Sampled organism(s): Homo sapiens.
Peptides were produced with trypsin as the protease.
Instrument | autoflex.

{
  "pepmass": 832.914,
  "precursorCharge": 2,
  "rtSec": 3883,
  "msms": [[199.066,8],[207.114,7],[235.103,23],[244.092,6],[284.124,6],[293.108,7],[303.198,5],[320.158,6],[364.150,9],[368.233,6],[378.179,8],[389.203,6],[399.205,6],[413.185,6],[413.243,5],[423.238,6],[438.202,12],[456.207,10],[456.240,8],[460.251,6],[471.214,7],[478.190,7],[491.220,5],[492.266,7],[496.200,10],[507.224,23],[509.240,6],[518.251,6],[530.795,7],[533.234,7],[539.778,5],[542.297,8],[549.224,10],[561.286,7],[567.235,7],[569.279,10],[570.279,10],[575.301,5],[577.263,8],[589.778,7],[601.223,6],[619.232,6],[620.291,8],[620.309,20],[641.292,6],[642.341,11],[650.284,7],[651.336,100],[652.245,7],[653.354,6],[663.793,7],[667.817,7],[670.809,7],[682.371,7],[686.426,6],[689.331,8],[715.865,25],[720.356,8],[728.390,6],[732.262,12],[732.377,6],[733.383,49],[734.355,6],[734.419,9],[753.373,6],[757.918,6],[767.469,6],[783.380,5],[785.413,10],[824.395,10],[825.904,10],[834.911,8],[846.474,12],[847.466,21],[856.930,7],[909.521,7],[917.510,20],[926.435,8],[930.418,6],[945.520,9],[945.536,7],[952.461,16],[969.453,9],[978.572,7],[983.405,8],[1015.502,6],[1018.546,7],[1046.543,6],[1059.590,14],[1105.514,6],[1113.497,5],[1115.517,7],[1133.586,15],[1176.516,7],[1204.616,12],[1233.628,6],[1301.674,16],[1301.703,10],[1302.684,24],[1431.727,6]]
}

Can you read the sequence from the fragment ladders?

The precursor at m/z 832.914, charge 2+, has a neutral mass of 1663.813 Da.

y fragments, read from the C-terminus, starting with one water and one proton (19.018):
y? 507.224: +488.206 = an unassigned stretch
y? 620.309: +113.085 = L/I
y? 733.383: +113.074 = L/I
y? 846.474: +113.091 = L/I
y? 917.510: +71.036 = A
y? 1018.546: +101.036 = T
y? 1133.586: +115.040 = D
y? 1204.616: +71.030 = A
y? 1301.674: +97.058 = P
Remaining mass between the last y ion and MH+: 363.15 = an unassigned stretch

Here is the b series, read from the N-terminus and starting from a proton (1.007):
b2 235.103: +234.096 = possibly A + Y, or F + S, or H + P
b3 364.150: +129.047 = E

Putting the steps together: [234.096 Da]EPADTALLL[488.206 Da]. This is not a full sequence. Read L as L or I.

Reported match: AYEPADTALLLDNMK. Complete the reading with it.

234.096 = AY (calculated 234.100)
488.206 = DNMK (calculated 488.205)
Peptide mass: 1663.813 Da (calculated).

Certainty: 99%
Fragment assignments:
mz,ion
651.336,y12++
733.383,y6
715.865,y13++
1302.684,y12 isotope
507.224,y4
235.103,b2
620.309,y5
917.510,y8
1301.674,y12
1133.586,y10
1204.616,y11
846.474,y7
642.341,y12-H2O++
824.395,precursor-NH3++
456.207,internal PADTA
364.150,b3
1018.546,y9
207.114,a2
284.124,internal PAD